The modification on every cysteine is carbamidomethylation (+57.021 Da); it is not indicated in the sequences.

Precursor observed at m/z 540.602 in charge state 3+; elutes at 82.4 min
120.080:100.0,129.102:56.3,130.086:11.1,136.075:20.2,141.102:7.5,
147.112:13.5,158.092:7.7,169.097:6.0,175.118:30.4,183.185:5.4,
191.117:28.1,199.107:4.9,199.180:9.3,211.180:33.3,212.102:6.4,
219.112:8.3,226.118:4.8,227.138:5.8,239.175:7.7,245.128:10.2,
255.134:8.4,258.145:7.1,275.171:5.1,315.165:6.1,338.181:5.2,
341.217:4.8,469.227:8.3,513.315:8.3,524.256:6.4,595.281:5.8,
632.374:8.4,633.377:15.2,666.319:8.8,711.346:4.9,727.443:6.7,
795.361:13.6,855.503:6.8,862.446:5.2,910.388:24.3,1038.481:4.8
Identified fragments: y1 +R 175.12 | y2 +Y 338.18 | y4 +EQ 595.28 | y5 +A 666.32 | y6 +E 795.36 | y7 +D 910.39 | y8 +K 1038.48 | b2 +(+26)-IV 239.18 | b4 +DD 469.23 | y1-NH3 158.09 | a2 211.18 | imm. Y 136.08
First choice: (+26)-IVDDLKDEAEQYR [probable, 85%]
PTMs: an acetaldehyde adduct on the N-terminus; Calculated monoisotopic mass: 1618.7839 Da; Intensity explained: 31%; Bond coverage: 9 of 12; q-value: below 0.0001; Protein: Splicing factor 3B subunit 1 (SF3B1, O75533); Taxon: Homo sapiens; Residues the ladder does not order: I1-V2, E10-Q11

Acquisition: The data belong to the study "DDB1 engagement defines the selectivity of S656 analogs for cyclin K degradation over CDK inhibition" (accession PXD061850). The sample was prepared from Homo sapiens. Sample details: strain: OCI-AML5; material: cells. Digestion was done with trypsin. Fragmentation was carried out by HCD, with Q Exactive HF as the instrument.